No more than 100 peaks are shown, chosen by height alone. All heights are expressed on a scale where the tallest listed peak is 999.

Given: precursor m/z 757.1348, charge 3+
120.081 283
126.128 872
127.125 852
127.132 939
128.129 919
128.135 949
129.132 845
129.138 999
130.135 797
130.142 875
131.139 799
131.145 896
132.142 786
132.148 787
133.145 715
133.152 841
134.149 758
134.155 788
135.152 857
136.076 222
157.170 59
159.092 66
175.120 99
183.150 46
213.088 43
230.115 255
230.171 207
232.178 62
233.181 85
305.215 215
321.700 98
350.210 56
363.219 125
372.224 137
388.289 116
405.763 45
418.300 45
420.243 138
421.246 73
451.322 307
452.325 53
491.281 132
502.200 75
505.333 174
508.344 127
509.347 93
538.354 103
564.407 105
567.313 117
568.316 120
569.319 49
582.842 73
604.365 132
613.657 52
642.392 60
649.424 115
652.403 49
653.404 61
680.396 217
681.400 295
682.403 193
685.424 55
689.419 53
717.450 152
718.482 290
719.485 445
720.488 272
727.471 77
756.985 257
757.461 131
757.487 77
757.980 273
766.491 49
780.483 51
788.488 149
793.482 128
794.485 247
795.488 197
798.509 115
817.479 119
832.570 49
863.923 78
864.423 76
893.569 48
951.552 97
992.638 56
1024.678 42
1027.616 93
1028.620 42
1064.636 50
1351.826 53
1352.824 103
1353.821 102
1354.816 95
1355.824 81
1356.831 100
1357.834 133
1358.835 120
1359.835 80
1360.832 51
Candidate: (+304.21)-VTPSQPLHIVLESLK(+304.21) 0.99
Molecular formula: C92[13C]14H179N21[15N]4O28
Precursor mass error: +5.4 ppm
Bonds covered: 10 of 14
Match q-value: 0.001
Source protein: Dual specificity protein phosphatase 10 (Dusp10, Q9ESS0)
Location: 247-261
Neutral mass: 2268.383 Da
Order not shown by the fragments: V1-T2, P3-S4, P6-L7, E12-S13
Assigned peaks: 451.322 [y1], 564.407 [y2], 780.483 [y4], 893.569 [y5], 992.638 [y6], 505.333 [b2], 689.419 [b4], 817.479 [b5], 1027.616 [b7], 582.842 [b8(2+)], 305.215 [tag ion], 126.128 [tag reporter], 127.125 [tag reporter], 127.132 [tag reporter], 128.129 [tag reporter], 128.135 [tag reporter], 129.132 [tag reporter], 129.138 [tag reporter], 130.135 [tag reporter], 130.142 [tag reporter], 131.139 [tag reporter], 131.145 [tag reporter], 132.142 [tag reporter], 132.148 [tag reporter], 133.145 [tag reporter], 133.152 [tag reporter], 134.149 [tag reporter], 134.155 [tag reporter], 135.152 [tag reporter], 452.325 [y1 iso1], 1028.620 [b7 iso1]

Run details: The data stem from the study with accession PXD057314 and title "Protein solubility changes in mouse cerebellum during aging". The biological material was derived from Mus musculus. Sample details: run type: fraction series; material: cerebellum; fraction: 30. Enzyme: trypsin. Tandem mass spectra were obtained on Orbitrap Exploris 480 by means of HCD fragmentation.